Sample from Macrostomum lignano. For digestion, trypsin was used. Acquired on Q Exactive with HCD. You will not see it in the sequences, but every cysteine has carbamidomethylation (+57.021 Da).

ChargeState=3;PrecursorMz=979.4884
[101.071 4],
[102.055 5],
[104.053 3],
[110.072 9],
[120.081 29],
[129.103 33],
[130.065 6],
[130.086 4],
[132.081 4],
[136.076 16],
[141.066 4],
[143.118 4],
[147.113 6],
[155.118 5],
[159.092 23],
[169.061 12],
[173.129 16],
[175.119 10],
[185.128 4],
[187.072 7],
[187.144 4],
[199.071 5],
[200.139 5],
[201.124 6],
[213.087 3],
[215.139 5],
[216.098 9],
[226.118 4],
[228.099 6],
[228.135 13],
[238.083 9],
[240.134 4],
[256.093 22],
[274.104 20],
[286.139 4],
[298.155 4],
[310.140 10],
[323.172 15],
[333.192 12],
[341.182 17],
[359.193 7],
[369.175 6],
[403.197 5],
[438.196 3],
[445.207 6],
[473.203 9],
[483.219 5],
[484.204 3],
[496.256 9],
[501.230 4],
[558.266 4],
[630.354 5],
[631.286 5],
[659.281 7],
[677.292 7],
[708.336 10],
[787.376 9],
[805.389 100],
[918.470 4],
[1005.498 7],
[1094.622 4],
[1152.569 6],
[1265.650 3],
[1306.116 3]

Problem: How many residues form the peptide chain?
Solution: 25 residues long.

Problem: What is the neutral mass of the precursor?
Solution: Taking the proton mass 1.00728 off the m/z and then multiplying by 3 gives 2935.443 Da.

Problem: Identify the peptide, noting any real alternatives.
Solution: {"EGSINTDGLNINWKELFSIPPDYWK": "secure"}

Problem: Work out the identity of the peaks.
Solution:
mz,ion
102.06,a1+
120.08,Imm-F
129.10,y1-H2O+
130.09,y1-NH3+
136.08,Imm-Y
147.11,y1+
159.09,Imm-W
169.06,b2-H2O+
173.13,int(SI-CO)
187.07,b2+
200.14,int(IN-CO)
201.12,int(SI)
213.09,int(PD)
216.10,int(NT)
228.14,int(IN)
256.09,b3-H2O+
274.10,b3+
286.14,int(DGL)
310.14,int(PPD)
333.19,y2+
369.18,b4-H2O+
403.20,y6++
473.20,int(PPDY)
483.22,b5-H2O+
484.20,b5-NH3+
496.26,y3+
501.23,b5+
558.27,int(NWKE)
659.28,int(PPDYW)
708.34,y5+
787.38,y6-H2O+
805.39,y6+
918.47,y7+
1005.50,y8+
1152.57,y9+
1265.65,y10+

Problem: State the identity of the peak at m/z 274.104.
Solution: Ion b3+ is the peak at m/z 274.104: the first 3 residues (EGS), charge 1+.

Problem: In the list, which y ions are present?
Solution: y1, y2, y3, y5, y6, y7, y8, y9 and y10.

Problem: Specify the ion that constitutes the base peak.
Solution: The peak at m/z 805.389 comes from y6+, that is, the last 6 residues (PPDYWK), charge 1+.

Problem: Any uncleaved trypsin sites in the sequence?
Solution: Cleavage did not occur after K14; the total is 1.